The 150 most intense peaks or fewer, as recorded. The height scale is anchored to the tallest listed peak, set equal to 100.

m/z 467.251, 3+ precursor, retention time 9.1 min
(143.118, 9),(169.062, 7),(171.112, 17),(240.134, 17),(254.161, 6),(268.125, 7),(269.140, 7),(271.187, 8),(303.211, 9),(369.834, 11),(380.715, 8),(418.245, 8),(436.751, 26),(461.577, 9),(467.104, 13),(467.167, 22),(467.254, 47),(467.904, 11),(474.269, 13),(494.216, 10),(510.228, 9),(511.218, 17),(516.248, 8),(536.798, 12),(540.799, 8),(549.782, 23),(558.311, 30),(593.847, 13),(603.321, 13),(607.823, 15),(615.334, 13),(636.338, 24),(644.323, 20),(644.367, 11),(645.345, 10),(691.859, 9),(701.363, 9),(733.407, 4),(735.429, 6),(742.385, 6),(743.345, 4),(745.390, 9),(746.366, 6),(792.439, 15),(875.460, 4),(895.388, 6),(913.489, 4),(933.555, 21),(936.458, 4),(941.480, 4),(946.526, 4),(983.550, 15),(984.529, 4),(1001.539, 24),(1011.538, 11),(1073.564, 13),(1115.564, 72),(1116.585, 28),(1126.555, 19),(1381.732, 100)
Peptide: QGVNELREEGLR (0.99)
PTMs: none
Formula: C57H98N20O21
Explained intensity: 30%
Neutral mass: 1398.731 Da
Residues the ladder does not order: L6-R7, E9-R12
Assignments:
169.062 → b2-NH3+
268.125 → b3-NH3+
436.751 → y7++
461.577 → p-NH3+++
474.269 → y4+
510.228 → b5-H2O+
511.218 → b5-NH3+
549.782 → y9-NH3++
603.321 → y5+
607.823 → y10++
636.338 → y11++
742.385 → y6-NH3+
984.529 → y8-NH3+
1001.539 → y8+
1115.564 → y9+

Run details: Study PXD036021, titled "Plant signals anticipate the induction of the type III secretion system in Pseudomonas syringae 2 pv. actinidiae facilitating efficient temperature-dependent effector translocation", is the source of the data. This one is from Pseudomonas syringae. The digestion used trypsin. The instrument used was TripleTOF 5600.